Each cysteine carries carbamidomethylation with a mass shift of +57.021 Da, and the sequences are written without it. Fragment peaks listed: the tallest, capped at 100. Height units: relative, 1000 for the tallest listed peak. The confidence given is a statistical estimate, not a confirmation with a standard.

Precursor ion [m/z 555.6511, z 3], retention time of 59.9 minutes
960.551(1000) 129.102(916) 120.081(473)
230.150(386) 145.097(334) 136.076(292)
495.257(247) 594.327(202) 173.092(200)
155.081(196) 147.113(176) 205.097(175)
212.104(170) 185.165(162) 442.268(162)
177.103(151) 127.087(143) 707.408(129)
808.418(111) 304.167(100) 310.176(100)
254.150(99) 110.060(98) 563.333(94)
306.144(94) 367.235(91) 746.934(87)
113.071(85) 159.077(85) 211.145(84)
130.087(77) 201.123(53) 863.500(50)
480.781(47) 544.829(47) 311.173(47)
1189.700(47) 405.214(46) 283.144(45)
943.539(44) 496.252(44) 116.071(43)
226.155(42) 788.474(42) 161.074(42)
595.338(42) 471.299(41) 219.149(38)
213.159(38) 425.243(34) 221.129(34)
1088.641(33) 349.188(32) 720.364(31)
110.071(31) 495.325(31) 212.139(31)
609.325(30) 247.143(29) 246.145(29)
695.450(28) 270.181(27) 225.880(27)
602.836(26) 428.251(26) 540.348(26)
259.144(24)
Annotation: {"120.081": "immonium F", "129.102": "y1-H2O", "130.087": "y1-NH3", "136.076": "immonium Y", "145.097": "a2", "147.113": "y1", "155.081": "b2-H2O", "159.077": "int(TG)", "173.092": "b2", "177.103": "int(GF-CO)", "185.165": "int(VL-CO)", "201.123": "int(VT)", "205.097": "int(GF)", "212.104": "b3-H2O", "212.139": "int(TK-H2O)", "213.159": "int(VL)", "219.149": "int(FV-CO)", "226.155": "int(KP)", "230.150": "int(TK)", "247.143": "int(FV)", "254.150": "int(PGV)", "270.181": "int(GVL)", "304.167": "int(GFV)", "306.144": "int(TGF)", "310.176": "y2", "367.235": "int(PGVL)", "405.214": "int(TGFV)", "480.781": "y9++", "495.257": "y4", "544.829": "y10++", "594.327": "y5", "707.408": "y6", "746.934": "y14++", "863.500": "y8", "960.551": "y9", "1088.641": "y10", "1189.700": "y11"}
Sequence: ATGFVTKPGVLVGQYK
Reliability: 99%
Modifications: none; Elemental formula: C78H125N19O21; Calculated mass: 1663.9297 Da; Precursor error: +1.0 ppm; Precursor neutral mass: 1663.931 Da; Stretches of unproven order: A1-T2, G3-V5, G9-V10, G13-Q14

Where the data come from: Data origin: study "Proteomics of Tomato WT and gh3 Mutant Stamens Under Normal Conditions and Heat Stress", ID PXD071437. The sample is from Solanum lycopersicum. Conditions of this sample: strain: Micro-Tom; material: stamens from 10 mm floral buds. Protease: trypsin. Measured on Q Exactive.